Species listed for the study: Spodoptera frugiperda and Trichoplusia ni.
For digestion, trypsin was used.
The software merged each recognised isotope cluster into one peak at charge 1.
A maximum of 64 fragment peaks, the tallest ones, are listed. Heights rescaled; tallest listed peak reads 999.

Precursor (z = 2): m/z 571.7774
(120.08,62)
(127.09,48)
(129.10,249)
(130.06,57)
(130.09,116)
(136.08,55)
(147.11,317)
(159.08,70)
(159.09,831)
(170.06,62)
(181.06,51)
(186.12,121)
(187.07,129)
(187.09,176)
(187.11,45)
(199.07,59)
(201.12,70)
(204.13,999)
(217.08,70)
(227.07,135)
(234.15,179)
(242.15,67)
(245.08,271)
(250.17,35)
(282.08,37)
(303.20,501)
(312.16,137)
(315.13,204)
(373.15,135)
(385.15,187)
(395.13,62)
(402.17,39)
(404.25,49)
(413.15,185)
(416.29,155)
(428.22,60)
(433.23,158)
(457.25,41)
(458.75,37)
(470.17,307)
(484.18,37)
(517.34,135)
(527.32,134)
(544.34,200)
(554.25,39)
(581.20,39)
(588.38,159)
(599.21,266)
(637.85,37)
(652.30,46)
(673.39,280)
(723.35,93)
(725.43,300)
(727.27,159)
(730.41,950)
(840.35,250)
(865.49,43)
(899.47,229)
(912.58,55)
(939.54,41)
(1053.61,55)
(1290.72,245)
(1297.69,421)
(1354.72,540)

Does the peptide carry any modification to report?
Yes - cyclisation to pyroglutamate on the N-terminus.

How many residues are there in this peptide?
10 residues.

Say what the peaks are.
204.13,y2
730.41,y7
159.09,immonium W
303.20,y3
147.11,y1
470.17,b4
673.39,y6
599.21,b5
840.35,b7
129.10,y1-H2O
899.47,y8-NH3
315.13,int. GEQ
544.34,y5
385.15,a3
413.15,b3
727.27,b6
416.29,y4
227.07,b2
373.15,int. WGE
527.32,y5-NH3
187.07,int. GE
186.12,y2-H2O
130.09,y1-NH3
159.08,int. GE-CO
242.15,int. QL
395.13,b3-H2O
428.22,int. GEQL
199.07,a2
187.11,y2-NH3
581.20,b5-H2O
458.75,y8++

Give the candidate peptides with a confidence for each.
* (-17.03)-QDWGEQLVGK	high

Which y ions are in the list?
y1, y2, y3, y4, y5, y6, y7 and y8.